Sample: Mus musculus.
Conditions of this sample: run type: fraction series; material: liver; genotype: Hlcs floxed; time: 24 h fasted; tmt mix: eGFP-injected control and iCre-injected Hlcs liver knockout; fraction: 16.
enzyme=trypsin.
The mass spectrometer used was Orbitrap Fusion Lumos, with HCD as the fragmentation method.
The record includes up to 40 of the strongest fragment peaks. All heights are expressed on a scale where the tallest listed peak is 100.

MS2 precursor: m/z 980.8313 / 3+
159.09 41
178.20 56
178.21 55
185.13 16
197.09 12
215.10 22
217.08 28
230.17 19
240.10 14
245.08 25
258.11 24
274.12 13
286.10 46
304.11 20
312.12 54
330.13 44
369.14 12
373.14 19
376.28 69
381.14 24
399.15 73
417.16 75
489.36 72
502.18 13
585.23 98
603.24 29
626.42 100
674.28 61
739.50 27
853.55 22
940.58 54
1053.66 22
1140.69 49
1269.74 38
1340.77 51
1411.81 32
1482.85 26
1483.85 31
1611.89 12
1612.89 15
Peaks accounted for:
376.28  y1+ +K[TMT6plex]
489.36  y2+ +L
626.42  y3+ +H
739.50  y4+ +L
853.55  y5+ +N
940.58  y6+ +S
1053.66  y7+ +L
1140.69  y8+ +S
1269.74  y9+ +E
1340.77  y10+ +A
1411.81  y11+ +A
1482.85  y12+ +A
1611.89  y13+ +E
215.10  b2+ +[Acetyl]-AT
330.13  b3+ +D
417.16  b4+ +S
603.24  b5+ +W
674.28  b6+ +A
197.09  b2-H2O+
312.12  b3-H2O+
399.15  b4-H2O+
585.23  b5-H2O+
185.13  int(AL)
217.08  int(TD)
240.10  int(EQ-H2O)
245.08  int(DE)
258.11  int(EQ)
274.12  int(SW)
286.10  int(TDS-H2O)
304.11  int(TDS)
373.14  int(DEQ)
502.18  int(DEQE)
159.09  imm. W
230.17  whole tag
1483.85  y12+ isotope
1612.89  y13+ isotope
Ranked matches: {"[Acetyl]-ATDSWALAVDEQEAAAESLSNLHLK[TMT6plex]": "99%"}
Mods: acetylation on the N-terminus and a TMT 6/10/11-plex tag on K25
Precursor mass error: +0.2 ppm
Explained intensity: 90%
Protein: RNA helicase (Ddx19b, Q8R3C7)
Observed mass: 2939.472 Da
Residues whose order the peaks leave open: A1-T2, L7-Q12